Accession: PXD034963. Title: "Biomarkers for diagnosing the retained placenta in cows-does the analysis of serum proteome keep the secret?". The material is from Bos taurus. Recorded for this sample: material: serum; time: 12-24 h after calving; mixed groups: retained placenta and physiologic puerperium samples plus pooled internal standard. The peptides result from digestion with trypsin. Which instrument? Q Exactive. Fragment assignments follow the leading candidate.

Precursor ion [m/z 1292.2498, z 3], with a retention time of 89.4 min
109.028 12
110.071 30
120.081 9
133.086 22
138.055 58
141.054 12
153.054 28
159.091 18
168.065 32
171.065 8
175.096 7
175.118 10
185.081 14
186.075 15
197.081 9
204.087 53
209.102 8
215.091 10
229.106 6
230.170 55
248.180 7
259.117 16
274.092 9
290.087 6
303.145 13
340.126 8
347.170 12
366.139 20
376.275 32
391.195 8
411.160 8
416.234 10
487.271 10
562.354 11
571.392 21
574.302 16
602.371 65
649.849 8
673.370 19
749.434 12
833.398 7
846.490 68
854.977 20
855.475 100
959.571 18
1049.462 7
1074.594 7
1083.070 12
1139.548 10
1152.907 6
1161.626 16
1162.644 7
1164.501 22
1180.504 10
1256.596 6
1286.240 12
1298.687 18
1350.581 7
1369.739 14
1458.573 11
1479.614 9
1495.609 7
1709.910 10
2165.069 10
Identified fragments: nothing assigned
Top hit: no reliable match